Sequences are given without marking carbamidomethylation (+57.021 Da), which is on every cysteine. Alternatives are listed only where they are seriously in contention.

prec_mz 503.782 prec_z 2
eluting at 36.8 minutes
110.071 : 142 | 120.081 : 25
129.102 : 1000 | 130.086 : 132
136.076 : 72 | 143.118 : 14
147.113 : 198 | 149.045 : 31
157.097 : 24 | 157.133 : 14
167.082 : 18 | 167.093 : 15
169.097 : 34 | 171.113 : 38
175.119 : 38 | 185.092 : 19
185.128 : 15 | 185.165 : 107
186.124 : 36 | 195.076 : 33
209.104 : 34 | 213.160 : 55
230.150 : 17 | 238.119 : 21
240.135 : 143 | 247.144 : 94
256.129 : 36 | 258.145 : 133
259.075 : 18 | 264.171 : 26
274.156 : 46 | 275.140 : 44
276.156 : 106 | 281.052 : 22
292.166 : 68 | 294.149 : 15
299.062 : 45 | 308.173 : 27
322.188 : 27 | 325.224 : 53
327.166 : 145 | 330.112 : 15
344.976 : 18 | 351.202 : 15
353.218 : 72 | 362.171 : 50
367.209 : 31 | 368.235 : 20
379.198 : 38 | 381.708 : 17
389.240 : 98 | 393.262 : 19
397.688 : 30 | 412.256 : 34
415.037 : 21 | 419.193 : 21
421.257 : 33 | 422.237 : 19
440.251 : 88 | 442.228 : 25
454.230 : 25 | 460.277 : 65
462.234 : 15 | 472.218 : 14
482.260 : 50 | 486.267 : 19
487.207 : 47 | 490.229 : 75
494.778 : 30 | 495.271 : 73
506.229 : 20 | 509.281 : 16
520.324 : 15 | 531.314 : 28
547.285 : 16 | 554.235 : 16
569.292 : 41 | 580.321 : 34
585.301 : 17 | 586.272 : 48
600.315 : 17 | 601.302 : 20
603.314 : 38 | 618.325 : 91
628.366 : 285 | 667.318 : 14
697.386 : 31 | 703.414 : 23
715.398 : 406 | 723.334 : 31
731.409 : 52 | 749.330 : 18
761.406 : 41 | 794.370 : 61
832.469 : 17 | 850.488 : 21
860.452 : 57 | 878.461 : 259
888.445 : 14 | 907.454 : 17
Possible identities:
* KYSPAAIEK: confident
Modifications: none
Calculated monoisotopic mass: 1005.5495 Da
Matched intensity: 68%
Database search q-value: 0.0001
Source protein: NAD(P)H nitroreductase (GQ588_08555, A0A857DJP0)
Protein's organism: Dehalobacter restrictus
Measured neutral mass: 1005.549 Da
Stretches of unproven order: none
Ions assigned: 129.102: y1-H2O | 130.086: y1-NH3 | 136.076: immonium Y | 147.113: y1 | 157.097: SP-CO internal | 157.133: AI-CO internal | 167.082: SP-H2O internal | 169.097: PA internal | 185.092: SP internal | 185.128: AI internal | 238.119: SPA-H2O internal | 240.135: PAA internal | 256.129: SPA internal | 258.145: y2-H2O | 264.171: a2 | 274.156: b2-H2O | 275.140: b2-NH3 | 276.156: y2 | 292.166: b2 | 327.166: SPAA internal | 351.202: a3 | 353.218: PAAI internal | 362.171: b3-NH3 | 379.198: b3 | 389.240: y3 | 419.193: YSPA internal | 460.277: y4 | 482.260: PAAIE internal | 494.778: precursor-H2O++ | 495.271: precursor-NH3++ | 531.314: y5 | 547.285: b5 | 600.315: b6-H2O | 601.302: b6-NH3 | 618.325: b6 | 628.366: y6 | 697.386: y7-H2O | 703.414: a7 | 715.398: y7 | 731.409: b7 | 860.452: b8 | 878.461: y8

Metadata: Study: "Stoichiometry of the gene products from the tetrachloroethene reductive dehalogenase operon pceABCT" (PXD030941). Derived from Dehalobacter restrictus. The enzyme used for digestion was trypsin. Instrument: Orbitrap Exploris 480 (fragmentation by HCD).